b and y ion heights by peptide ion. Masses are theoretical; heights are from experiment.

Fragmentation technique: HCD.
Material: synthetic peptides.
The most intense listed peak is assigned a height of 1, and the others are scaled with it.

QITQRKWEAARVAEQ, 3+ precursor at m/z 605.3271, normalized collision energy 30
```text
	peak 147.076 0.25 y1
	peak 242.150 0.09 b2
	peak 535.791 0.05 b8^2
	peak 594.312 0.42 y10^2
	peak 672.363 0.07 y11^2
	peak 673.363 0.05 y6
	peak 736.392 0.11 y12^2
	peak 744.400 0.11 y7
	peak 786.916 1.00 y13^2
	peak 834.452 0.07 b14^2
	peak 843.458 0.11 y14^2
	peak 873.442 0.11 y8
	peak 1059.522 0.07 y9
```

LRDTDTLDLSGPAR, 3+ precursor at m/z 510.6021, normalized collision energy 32
```text
	peak 172.108 0.03 y3^2
	peak 175.119 0.10 y1
	peak 246.156 0.02 y2
	peak 301.151 0.02 b5^2
	peak 343.209 0.13 y3
	peak 351.674 0.08 b6^2
	peak 385.219 0.08 b3
	peak 400.230 0.52 y4
	peak 465.730 0.06 b8^2
	peak 486.267 0.02 b4
	peak 487.262 1.00 y5
	peak 600.346 0.30 y6
	peak 601.294 0.25 b5
	peak 702.342 0.53 b6
	peak 715.373 0.46 y7
	peak 815.426 0.12 b7
	peak 930.453 0.79 b8
	peak 1043.537 0.02 b9
```

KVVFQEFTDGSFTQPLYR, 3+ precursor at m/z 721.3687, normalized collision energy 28
```text
	peak 175.119 0.07 y1
	peak 228.171 0.01 b2
	peak 274.663 0.13 y4^2
	peak 327.239 0.08 b3
	peak 338.182 0.08 y2
	peak 389.216 0.02 y6^2
	peak 451.266 0.04 y3
	peak 474.307 0.05 b4
	peak 490.266 0.04 b8^2
	peak 548.319 1.00 y4
	peak 602.366 0.04 b5
	peak 619.806 0.01 b11^2
	peak 676.378 0.23 y5
	peak 693.340 0.02 b12^2
	peak 716.349 0.06 y12^2
	peak 731.409 0.11 b6
	peak 743.864 0.05 b13^2
	peak 777.425 0.45 y6
	peak 878.477 0.10 b7
	peak 924.494 0.16 y7
	peak 979.525 0.05 b8
	peak 1011.526 0.04 y8
	peak 1068.547 0.06 y9
	peak 1094.552 0.07 b9
	peak 1151.573 0.04 b10
	peak 1183.574 0.05 y10
	peak 1238.605 0.11 b11
	peak 1284.622 0.02 y11
	peak 1385.674 0.01 b12
```

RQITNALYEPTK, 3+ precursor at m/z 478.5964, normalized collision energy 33
```text
	peak 147.113 0.13 y1
	peak 248.160 0.12 y2
	peak 250.153 0.09 b4^2
	peak 285.167 0.13 b2
	peak 307.174 0.02 b5^2
	peak 319.163 0.03 y5^2
	peak 342.693 0.10 b6^2
	peak 345.213 1.00 y3
	peak 375.705 0.01 y6^2
	peak 398.251 0.23 b3
	peak 474.256 0.12 y4
	peak 499.299 0.09 b4
	peak 613.342 0.55 b5
	peak 637.319 0.63 y5
	peak 639.340 0.02 y11^2
	peak 684.379 0.56 b6
	peak 750.403 0.18 y6
	peak 797.463 0.07 b7
	peak 821.440 0.06 y7
	peak 935.483 0.02 y8
```

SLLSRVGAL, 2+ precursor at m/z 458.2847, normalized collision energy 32
```text
	peak 132.102 0.07 y1
	peak 201.123 0.22 b2
	peak 203.139 0.02 y2
	peak 357.219 0.03 b7^2
	peak 358.227 0.02 y7^2
	peak 515.330 0.04 y5
	peak 557.341 0.05 b5
	peak 602.362 0.54 y6
	peak 713.430 0.02 b7
	peak 715.446 1.00 y7
	peak 784.468 0.04 b8
	peak 828.530 0.01 y8
```

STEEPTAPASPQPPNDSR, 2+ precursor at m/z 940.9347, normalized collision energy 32
```text
	peak 189.087 0.05 b2
	peak 262.151 0.14 y2
	peak 318.130 0.04 b3
	peak 447.172 0.07 b4
	peak 583.283 0.10 y11^2
	peak 618.802 0.08 y12^2
	peak 685.326 0.42 y6
	peak 716.310 0.08 b7
	peak 717.852 0.12 y14^2
	peak 910.438 0.35 y8
	peak 997.470 0.16 y9
	peak 1068.507 0.06 y10
	peak 1165.560 1.00 y11
	peak 1236.597 0.10 y12
	peak 1337.644 0.06 y13
	peak 1434.697 0.25 y14
```

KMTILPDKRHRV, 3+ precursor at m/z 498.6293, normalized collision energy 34
```text
	peak 118.086 0.05 y1
	peak 260.143 0.04 b2
	peak 348.225 1.00 y5^2
	peak 361.190 0.01 b3
	peak 411.246 0.04 y3
	peak 454.265 0.08 y7^2
	peak 474.274 0.03 b4
	peak 510.807 0.08 y8^2
	peak 567.347 0.11 y4
	peak 587.359 0.03 b5
	peak 617.873 0.64 y10^2
	peak 683.393 0.55 y11^2
	peak 695.442 0.02 y5
	peak 799.438 0.07 b7
	peak 907.522 0.02 y7
```

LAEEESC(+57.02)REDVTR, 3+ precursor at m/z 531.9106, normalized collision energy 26
```text
	peak 185.128 0.19 b2
	peak 314.171 0.03 b3
	peak 375.235 0.03 y3
	peak 388.206 0.01 y6^2
	peak 468.222 0.02 y7^2
	peak 511.738 0.08 y8^2
	peak 576.259 0.11 y9^2
	peak 640.780 0.24 y10^2
	peak 705.302 1.00 y11^2
	peak 740.820 0.62 y12^2
```

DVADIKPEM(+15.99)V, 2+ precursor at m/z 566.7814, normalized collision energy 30
```text
	peak 118.086 0.06 y1
	peak 215.103 1.00 b2
	peak 265.122 0.09 y2
	peak 286.140 0.17 b3
	peak 394.164 0.02 y3
	peak 401.167 0.20 b4
	peak 491.217 0.76 y4
	peak 514.251 0.07 b5
	peak 619.312 0.31 y5
	peak 732.396 0.41 y6
	peak 847.423 0.35 y7
	peak 868.441 0.05 b8
	peak 918.460 0.88 y8
	peak 1015.477 0.03 b9
```

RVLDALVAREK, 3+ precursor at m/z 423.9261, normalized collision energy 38
```text
	peak 147.113 0.03 y1
	peak 256.177 0.05 b2
	peak 276.155 0.02 y2
	peak 301.685 0.02 y5^2
	peak 369.261 0.07 b3
	peak 432.257 0.03 y3
	peak 484.288 1.00 b4
	peak 503.294 0.39 y4
	peak 555.325 0.50 b5
	peak 557.335 0.01 y10^2
	peak 602.362 0.45 y5
	peak 668.409 0.14 b6
	peak 715.446 0.06 y6
	peak 786.483 0.02 y7
```

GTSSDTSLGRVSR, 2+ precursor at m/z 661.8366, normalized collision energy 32
```text
	peak 159.076 0.04 b2
	peak 175.119 0.13 y1
	peak 262.151 0.04 y2
	peak 344.217 0.01 y6^2
	peak 361.219 0.05 y3
	peak 387.733 0.04 y7^2
	peak 438.257 1.00 y8^2
	peak 448.167 0.02 b5
	peak 495.770 0.04 y9^2
	peak 539.286 0.03 y10^2
	peak 549.215 0.02 b6
	peak 574.342 0.01 y5
	peak 582.802 0.08 y11^2
	peak 633.326 0.03 y12^2
	peak 687.426 0.01 y6
	peak 774.458 0.02 y7
	peak 875.506 0.02 y8
	peak 962.454 0.04 b10
	peak 990.533 0.02 y9
	peak 1061.522 0.04 b11
	peak 1148.554 0.09 b12
```

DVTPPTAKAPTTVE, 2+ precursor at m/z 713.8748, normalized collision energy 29
```text
	peak 148.060 0.06 y1
	peak 215.103 0.11 b2
	peak 247.129 0.07 y2
	peak 316.150 0.08 b3
	peak 507.777 0.08 y10^2
	peak 546.277 0.04 y5
	peak 556.303 1.00 y11^2
	peak 606.827 0.04 y12^2
	peak 617.314 0.02 y6
	peak 640.348 0.01 b13^2
	peak 682.341 0.02 b7
	peak 745.409 0.01 y7
	peak 816.446 0.01 y8
	peak 881.473 0.02 b9
	peak 917.494 0.02 y9
	peak 1014.547 0.09 y10
	peak 1111.599 0.12 y11
	peak 1180.621 0.01 b12
```

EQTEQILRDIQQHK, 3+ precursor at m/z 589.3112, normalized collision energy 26
```text
	peak 147.113 0.04 y1
	peak 258.108 0.09 b2
	peak 284.172 0.04 y2
	peak 327.190 0.03 y5^2
	peak 359.156 0.01 b3
	peak 412.230 0.01 y3
	peak 462.754 0.13 y7^2
	peak 519.296 0.25 y8^2
	peak 540.289 0.10 y4
	peak 575.838 0.26 y9^2
	peak 639.867 0.43 y10^2
	peak 704.389 0.32 y11^2
	peak 754.913 1.00 y12^2
	peak 768.400 0.04 y6
	peak 810.410 0.05 b13^2
```

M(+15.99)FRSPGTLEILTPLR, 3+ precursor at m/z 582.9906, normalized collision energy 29
```text
	peak 175.119 0.11 y1
	peak 193.132 0.03 y3^2
	peak 243.655 0.02 y4^2
	peak 288.203 0.02 y2
	peak 295.111 0.01 b2
	peak 356.739 0.02 y6^2
	peak 385.256 0.43 y3
	peak 397.187 0.12 b7^2
	peak 453.729 0.20 b8^2
	peak 486.303 0.89 y4
	peak 518.250 0.51 b9^2
	peak 538.244 0.04 b4
	peak 574.792 0.14 b10^2
	peak 599.388 1.00 y5
	peak 631.334 0.03 b11^2
	peak 681.858 0.03 b12^2
	peak 692.318 0.08 b6
	peak 712.472 0.55 y6
	peak 726.930 0.02 y13^2
	peak 730.384 0.03 b13^2
	peak 793.366 0.40 b7
	peak 800.464 0.02 y14^2
	peak 841.514 0.40 y7
	peak 906.450 0.26 b8
	peak 954.598 0.04 y8
	peak 1035.493 0.56 b9
	peak 1148.577 0.09 b10
```